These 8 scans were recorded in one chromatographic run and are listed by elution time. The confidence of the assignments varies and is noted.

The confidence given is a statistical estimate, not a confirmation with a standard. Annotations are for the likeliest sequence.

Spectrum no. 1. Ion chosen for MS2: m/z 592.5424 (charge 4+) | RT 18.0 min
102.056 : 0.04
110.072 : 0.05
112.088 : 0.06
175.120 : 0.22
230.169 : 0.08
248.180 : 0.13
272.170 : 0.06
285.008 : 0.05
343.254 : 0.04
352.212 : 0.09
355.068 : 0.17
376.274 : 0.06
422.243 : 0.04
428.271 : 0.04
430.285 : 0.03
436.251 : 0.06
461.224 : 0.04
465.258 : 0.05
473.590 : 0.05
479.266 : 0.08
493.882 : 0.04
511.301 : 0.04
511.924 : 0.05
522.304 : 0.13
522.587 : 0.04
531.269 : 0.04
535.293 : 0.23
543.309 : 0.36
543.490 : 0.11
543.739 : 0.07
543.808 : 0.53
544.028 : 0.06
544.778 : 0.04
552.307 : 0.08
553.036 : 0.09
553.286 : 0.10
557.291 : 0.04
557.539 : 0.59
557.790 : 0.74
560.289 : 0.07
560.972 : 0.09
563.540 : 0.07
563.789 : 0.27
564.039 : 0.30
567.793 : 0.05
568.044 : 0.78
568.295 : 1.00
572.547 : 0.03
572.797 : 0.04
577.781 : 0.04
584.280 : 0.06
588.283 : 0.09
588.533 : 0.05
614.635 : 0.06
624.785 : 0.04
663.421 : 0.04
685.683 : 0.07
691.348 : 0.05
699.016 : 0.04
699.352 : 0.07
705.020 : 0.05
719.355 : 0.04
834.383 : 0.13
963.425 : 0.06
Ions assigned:
m/z 175.12: y_1
m/z 428.27: y_3
m/z 560.29: y_9++
m/z 511.92: y_12+++
m/z 343.25: b_1
m/z 430.29: b_2
m/z 719.36: b_4
m/z 834.38: b_5
m/z 963.43: b_6
m/z 624.79: b_8++
m/z 511.30: y_9-H3PO4++
m/z 568.04: precursor-H3PO4++++
m/z 588.28: precursor-NH3++++
m/z 112.09: imm(R-NH3)
m/z 230.17: tag ion
m/z 568.30: precursor-H3PO4++++ 13C
m/z 588.53: precursor-NH3++++ 13C
Suggested sequence: [TMT6plex]-LSC[Carbamidomethyl]EDEERPIASRS[Phospho]PRR, probability 80%; else [TMT6plex]-LSC[Carbamidomethyl]EDEERPIAS[Phospho]RSPRR, probability 20%

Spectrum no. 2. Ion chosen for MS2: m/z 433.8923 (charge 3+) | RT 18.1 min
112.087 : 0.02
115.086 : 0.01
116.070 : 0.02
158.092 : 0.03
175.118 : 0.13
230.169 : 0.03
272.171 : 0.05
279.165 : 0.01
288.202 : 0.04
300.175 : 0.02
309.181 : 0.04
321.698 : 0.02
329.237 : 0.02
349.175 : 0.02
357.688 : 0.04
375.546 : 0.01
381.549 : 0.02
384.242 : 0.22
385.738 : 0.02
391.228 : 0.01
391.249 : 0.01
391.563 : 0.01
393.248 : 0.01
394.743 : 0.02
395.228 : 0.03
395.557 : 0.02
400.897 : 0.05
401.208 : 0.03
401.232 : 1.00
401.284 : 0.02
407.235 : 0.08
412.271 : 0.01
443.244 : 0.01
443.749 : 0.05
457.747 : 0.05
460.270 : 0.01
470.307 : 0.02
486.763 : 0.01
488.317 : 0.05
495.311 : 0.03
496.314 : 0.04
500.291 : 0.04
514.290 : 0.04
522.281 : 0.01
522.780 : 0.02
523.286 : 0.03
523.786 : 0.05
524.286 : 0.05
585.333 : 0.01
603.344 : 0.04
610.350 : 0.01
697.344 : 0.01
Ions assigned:
m/z 175.12: y_1
m/z 288.20: y_2
m/z 401.28: y_3
m/z 488.32: y_4
m/z 603.34: y_5
m/z 158.09: y_1-NH3
m/z 470.31: y_4-H2O
m/z 585.33: y_5-H2O
m/z 443.24: b_3-H3PO4
m/z 300.18: b_4-H3PO4++
m/z 357.69: b_5-H3PO4++
m/z 401.21: b_6-H3PO4++
m/z 457.75: b_7-H3PO4++
m/z 514.29: b_8-H3PO4++
m/z 401.23: precursor-H3PO4+++
m/z 112.09: imm(R-NH3)
m/z 230.17: tag ion
Suggested sequence: [TMT6plex]-S[Phospho]GSRDSLIR, probability 60%; else [TMT6plex]-SGS[Phospho]RDSLIR, probability 40%

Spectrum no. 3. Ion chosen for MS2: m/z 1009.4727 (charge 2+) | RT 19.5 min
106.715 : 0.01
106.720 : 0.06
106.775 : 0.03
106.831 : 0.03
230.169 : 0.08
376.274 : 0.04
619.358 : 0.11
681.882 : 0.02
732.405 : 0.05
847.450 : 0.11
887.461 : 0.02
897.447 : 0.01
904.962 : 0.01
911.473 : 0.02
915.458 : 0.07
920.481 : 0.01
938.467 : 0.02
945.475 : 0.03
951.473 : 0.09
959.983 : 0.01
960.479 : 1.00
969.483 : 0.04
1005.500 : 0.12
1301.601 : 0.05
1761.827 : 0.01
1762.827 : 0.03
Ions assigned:
m/z 376.27: y_1
m/z 619.36: y_4
m/z 1005.50: y_8
m/z 681.88: y_9++
m/z 732.41: y_10++
m/z 847.45: y_12++
m/z 904.96: y_13++
m/z 915.46: b_6-H3PO4
m/z 1301.60: b_10-H3PO4
m/z 960.48: precursor-H3PO4++
m/z 230.17: tag ion
Suggested sequence: [Acetyl]-S[Phospho]DTETK[TMT6plex]PSSDGGEK[TMT6plex], probability 99%
Calculated monoisotopic mass: 2016.9295 Da; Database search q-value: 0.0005

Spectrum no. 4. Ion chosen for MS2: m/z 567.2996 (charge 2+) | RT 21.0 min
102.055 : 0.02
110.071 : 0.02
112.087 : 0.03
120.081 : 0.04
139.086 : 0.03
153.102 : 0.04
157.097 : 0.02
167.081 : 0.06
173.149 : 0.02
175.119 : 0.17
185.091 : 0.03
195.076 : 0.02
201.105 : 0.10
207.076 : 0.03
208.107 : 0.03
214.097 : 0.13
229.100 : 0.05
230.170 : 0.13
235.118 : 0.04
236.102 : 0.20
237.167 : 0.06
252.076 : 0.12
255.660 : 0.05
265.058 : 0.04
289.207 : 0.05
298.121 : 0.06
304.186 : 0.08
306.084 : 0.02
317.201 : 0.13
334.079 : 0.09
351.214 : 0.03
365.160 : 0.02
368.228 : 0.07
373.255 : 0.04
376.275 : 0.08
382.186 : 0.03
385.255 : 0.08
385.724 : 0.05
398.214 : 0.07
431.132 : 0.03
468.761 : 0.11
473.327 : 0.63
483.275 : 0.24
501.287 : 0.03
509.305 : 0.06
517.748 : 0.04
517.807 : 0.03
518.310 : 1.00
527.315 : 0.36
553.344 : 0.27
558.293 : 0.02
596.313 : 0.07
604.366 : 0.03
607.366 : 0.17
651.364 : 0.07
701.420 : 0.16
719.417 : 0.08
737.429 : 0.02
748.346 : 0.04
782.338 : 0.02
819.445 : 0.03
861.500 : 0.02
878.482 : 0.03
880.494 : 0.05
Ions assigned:
m/z 175.12: y_1
m/z 385.26: y_3
m/z 553.34: y_5
m/z 317.20: b_1
m/z 368.23: y_3-NH3
m/z 719.42: y_7-H3PO4
m/z 483.28: b_3-H3PO4
m/z 651.36: b_5-H3PO4
m/z 861.50: b_7-H3PO4
m/z 289.21: a_1
m/z 518.31: precursor-H3PO4++
m/z 558.29: precursor-H2O++
m/z 112.09: imm(R-NH3)
m/z 230.17: tag ion
Suggested sequence: [TMT6plex]-SPS[Phospho]PAPLR, probability 90%; else [TMT6plex]-S[Phospho]PSPAPLR, probability 5%
Calculated monoisotopic mass: 1132.5845 Da; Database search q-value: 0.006

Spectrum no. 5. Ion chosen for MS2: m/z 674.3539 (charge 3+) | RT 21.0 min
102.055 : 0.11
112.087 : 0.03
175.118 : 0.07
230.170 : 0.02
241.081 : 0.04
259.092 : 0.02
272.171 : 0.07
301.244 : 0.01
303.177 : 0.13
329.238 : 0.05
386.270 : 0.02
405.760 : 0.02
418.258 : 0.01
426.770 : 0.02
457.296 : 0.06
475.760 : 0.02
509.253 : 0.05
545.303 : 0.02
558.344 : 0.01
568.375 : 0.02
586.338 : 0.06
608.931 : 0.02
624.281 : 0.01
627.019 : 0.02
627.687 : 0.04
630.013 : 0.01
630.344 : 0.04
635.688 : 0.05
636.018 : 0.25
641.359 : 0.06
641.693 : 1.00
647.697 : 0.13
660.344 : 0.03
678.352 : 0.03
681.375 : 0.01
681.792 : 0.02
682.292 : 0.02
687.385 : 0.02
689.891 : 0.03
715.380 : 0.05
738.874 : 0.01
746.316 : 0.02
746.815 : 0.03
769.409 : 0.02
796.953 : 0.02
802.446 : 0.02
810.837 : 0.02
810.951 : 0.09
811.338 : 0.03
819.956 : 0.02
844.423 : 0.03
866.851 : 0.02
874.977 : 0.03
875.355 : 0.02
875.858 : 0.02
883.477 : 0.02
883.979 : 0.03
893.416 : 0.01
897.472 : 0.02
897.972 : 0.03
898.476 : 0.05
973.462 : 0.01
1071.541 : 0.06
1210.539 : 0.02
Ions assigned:
m/z 175.12: y_1
m/z 303.18: y_2
m/z 545.30: y_4
m/z 1071.54: y_9
m/z 678.35: y_11++
m/z 386.27: b_1
m/z 475.76: b_5++
m/z 738.87: b_10++
m/z 769.41: y_13-H3PO4++
m/z 568.38: b_3-H3PO4
m/z 426.77: b_5-H3PO4++
m/z 689.89: b_10-H3PO4++
m/z 810.95: b_12-H3PO4++
m/z 874.98: b_13-H3PO4++
m/z 641.69: precursor-H3PO4+++
m/z 102.06: imm(E)
m/z 112.09: imm(R-NH3)
m/z 230.17: tag ion
Suggested sequence: [TMT6plex]-RLS[Phospho]QRPTAQELEQR, probability 90%
Calculated monoisotopic mass: 2020.0418 Da; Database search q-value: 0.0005

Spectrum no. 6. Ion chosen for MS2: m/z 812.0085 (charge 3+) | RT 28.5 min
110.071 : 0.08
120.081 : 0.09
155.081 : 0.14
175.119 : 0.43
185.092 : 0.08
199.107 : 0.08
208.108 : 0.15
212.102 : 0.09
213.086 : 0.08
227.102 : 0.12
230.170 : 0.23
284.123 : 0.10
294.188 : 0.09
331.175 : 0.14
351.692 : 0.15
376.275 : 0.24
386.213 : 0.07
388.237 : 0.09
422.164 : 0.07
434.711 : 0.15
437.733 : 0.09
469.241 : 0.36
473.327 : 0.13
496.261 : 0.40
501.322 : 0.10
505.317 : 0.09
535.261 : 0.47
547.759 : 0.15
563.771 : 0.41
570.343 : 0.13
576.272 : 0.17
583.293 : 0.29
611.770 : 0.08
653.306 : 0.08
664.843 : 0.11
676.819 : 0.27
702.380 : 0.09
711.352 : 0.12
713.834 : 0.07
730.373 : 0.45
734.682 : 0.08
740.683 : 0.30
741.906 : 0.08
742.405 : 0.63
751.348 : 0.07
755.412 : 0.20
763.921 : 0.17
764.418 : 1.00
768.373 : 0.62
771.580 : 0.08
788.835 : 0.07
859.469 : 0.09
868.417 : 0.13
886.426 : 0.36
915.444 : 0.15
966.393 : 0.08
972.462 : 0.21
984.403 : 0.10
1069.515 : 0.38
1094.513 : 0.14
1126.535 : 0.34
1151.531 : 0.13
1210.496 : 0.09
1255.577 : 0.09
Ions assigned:
m/z 175.12: y_1
m/z 496.26: y_4
m/z 583.29: y_5
m/z 711.35: y_6
m/z 768.37: y_7
m/z 915.44: y_8
m/z 972.46: y_9
m/z 1069.52: y_10
m/z 535.26: y_10++
m/z 1126.54: y_11
m/z 563.77: y_11++
m/z 1255.58: y_12
m/z 676.82: y_13++
m/z 388.24: b_2
m/z 501.32: b_3
m/z 751.35: y_7-NH3
m/z 570.34: b_4-H3PO4
m/z 730.37: b_5-H3PO4
m/z 984.40: b_7-H3PO4
m/z 1210.50: b_9-H3PO4
m/z 473.33: a_3
m/z 155.08: int(GP)
m/z 185.09: int(SP)
m/z 199.11: int(PE-CO)
m/z 212.10: int(GPG)
m/z 227.10: int(PE)
m/z 284.12: int(PEG)
m/z 110.07: imm(H)
m/z 120.08: imm(F)
m/z 230.17: tag ion
Suggested sequence: [TMT6plex]-ASLS[Phospho]C[Carbamidomethyl]SS[Phospho]PEGPGFGQSPSHR, probability 80%; else [TMT6plex]-ASLSC[Carbamidomethyl]S[Phospho]S[Phospho]PEGPGFGQSPSHR, probability 10%; else [TMT6plex]-ASLS[Phospho]C[Carbamidomethyl]S[Phospho]SPEGPGFGQSPSHR, probability 10%

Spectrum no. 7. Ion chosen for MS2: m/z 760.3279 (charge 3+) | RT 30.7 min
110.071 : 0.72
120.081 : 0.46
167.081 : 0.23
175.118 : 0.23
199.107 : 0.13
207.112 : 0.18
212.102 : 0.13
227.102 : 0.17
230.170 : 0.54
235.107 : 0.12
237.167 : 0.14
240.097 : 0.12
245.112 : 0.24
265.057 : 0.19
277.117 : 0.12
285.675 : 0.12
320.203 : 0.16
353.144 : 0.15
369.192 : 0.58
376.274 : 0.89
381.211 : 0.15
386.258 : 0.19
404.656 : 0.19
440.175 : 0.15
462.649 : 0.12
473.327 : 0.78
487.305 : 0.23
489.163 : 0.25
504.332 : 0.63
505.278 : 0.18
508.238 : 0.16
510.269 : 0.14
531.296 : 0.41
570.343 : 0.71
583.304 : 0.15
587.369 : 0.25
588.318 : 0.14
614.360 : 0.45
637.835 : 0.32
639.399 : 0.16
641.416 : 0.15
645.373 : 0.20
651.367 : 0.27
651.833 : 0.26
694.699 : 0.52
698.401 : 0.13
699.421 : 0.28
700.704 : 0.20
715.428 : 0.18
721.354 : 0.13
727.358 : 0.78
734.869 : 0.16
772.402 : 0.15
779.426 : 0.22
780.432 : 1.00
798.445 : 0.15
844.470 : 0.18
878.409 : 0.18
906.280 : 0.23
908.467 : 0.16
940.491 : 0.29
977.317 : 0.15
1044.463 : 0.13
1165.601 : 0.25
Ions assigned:
m/z 376.27: y_1
m/z 504.33: y_2
m/z 651.37: y_3
m/z 779.43: y_4
m/z 908.47: y_5
m/z 487.31: y_2-NH3
m/z 587.37: y_3-CH4SO
m/z 715.43: y_4-CH4SO
m/z 844.47: y_5-CH4SO
m/z 906.28: b_6-H2O
m/z 977.32: b_7-H2O
m/z 120.08: imm(F)
m/z 230.17: tag ion
Suggested sequence: [TMT6plex]-DTS[Phospho]S[Phospho]GSAAASFEQM[Oxidation]QK[TMT6plex], probability 45%; else [TMT6plex]-DT[Phospho]SS[Phospho]GSAAASFEQM[Oxidation]QK[TMT6plex], probability 20%; else [TMT6plex]-DT[Phospho]S[Phospho]SGSAAASFEQM[Oxidation]QK[TMT6plex], probability 20%; else something unlisted, probability 15%

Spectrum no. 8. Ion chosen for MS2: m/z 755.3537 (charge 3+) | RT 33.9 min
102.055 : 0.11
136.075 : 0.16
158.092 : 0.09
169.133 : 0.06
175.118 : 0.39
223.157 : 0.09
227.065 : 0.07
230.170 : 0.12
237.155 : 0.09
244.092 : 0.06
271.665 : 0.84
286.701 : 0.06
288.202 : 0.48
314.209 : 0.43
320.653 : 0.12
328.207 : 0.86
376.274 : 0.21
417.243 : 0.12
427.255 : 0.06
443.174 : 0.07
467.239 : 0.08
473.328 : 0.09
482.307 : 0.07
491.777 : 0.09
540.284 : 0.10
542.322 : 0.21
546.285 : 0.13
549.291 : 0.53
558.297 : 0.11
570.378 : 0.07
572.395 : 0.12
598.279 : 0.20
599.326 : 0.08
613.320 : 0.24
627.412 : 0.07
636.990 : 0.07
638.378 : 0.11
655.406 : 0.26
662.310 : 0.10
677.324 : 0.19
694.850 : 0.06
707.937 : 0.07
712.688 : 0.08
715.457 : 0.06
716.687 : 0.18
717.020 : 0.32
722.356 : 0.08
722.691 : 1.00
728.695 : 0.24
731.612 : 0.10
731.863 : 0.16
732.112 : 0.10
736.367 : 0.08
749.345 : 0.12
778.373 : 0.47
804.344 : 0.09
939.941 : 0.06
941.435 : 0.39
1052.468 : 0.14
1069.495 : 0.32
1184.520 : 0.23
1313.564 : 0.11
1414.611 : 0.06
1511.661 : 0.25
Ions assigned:
m/z 175.12: y_1
m/z 288.20: y_2
m/z 417.24: y_3
m/z 546.29: y_4
m/z 677.32: y_5
m/z 778.37: y_6
m/z 941.44: y_7
m/z 1069.50: y_8
m/z 1184.52: y_9
m/z 1313.56: y_10
m/z 1414.61: y_11
m/z 1511.66: y_12
m/z 237.16: b_2++
m/z 320.65: b_3++
m/z 598.28: b_8++
m/z 662.31: b_9++
m/z 158.09: y_1-NH3
m/z 1052.47: y_8-NH3
m/z 542.32: b_3-H3PO4
m/z 271.67: b_3-H3PO4++
m/z 655.41: b_4-H3PO4
m/z 328.21: b_4-H3PO4++
m/z 427.26: b_6-H3PO4++
m/z 467.24: b_6-H2O++
m/z 491.78: b_7-H3PO4++
m/z 549.29: b_8-H3PO4++
m/z 613.32: b_9-H3PO4++
m/z 694.85: b_10-H3PO4++
m/z 939.94: b_14-H3PO4++
m/z 722.69: precursor-H3PO4+++
m/z 749.35: precursor-H2O+++
m/z 244.09: int(DQ)
m/z 443.17: int(PTED)
m/z 102.06: imm(E)
m/z 136.08: imm(Y)
m/z 230.17: tag ion
Suggested sequence: [TMT6plex]-RSS[Phospho]LPTEDQYTMEELR, probability 95%; else [TMT6plex]-RS[Phospho]SLPTEDQYTMEELR, probability 5%
Calculated monoisotopic mass: 2263.0395 Da; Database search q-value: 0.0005

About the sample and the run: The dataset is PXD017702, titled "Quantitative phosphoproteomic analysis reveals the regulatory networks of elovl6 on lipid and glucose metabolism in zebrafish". Source organism: Danio rerio. The study asks how loss of the fatty acid elongase elovl6 rewires lipid and glucose metabolism in zebrafish liver. Livers of wild-type and elovl6 knockout fish (three fish pooled per sample, three samples per genotype) were analysed by transcriptomics, TMT proteomics and TMT phosphoproteomics. These runs are high-pH fractions of one TMT-labelled, phosphopeptide-enriched pool holding both genotypes. Sample details: material: liver; extract: IMAC phosphopeptide enrichment; tmt mix: wild type and elovl6 knockout livers. Proteins were cut into peptides with trypsin. Mass spectrometer Q Exactive Plus, fragmentation HCD.